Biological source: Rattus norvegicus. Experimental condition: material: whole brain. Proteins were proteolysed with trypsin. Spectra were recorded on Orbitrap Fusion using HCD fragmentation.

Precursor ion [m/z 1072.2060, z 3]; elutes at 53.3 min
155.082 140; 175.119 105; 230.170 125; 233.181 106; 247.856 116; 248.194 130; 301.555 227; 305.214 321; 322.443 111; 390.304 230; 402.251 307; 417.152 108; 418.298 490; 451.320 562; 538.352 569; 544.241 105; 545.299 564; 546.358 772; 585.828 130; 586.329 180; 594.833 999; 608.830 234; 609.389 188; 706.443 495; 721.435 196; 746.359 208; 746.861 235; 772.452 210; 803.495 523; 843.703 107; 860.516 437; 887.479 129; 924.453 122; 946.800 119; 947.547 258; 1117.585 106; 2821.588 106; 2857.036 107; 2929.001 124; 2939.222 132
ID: (tmtpro)-IQPEDM(ox)FVC(cam)DINEQDISGPPASK(tmtpro) (99%)
Modifications: a TMTpro tag on the N-terminus, oxidation on M6, carbamidomethylation on C9 and a TMTpro tag on K23
Formula: C126[13C]14H222N30[15N]4O47S2
Theoretical neutral mass: 3213.5819 Da
Mass error: +4.4 ppm
Share of listed intensity explained: 55%
Backbone bonds with an ion: 11 of 22
Protein match: Methylthioribulose-1-phosphate dehydratase (Apip, D3ZUI1)
Residues whose order the peaks leave open: P3-E4, M6-I16
Marked peaks: 155.08: int(GP); 305.21: whole tag; 390.30: a1; 402.25: y5 2+; 418.30: b1; 451.32: y1; 538.35: y2; 546.36: b2; 609.39: y3; 706.44: y4; 772.45: b4; 803.50: y5; 860.52: y6; 887.48: b5; 947.55: y7; 1117.59: b7-CH4SO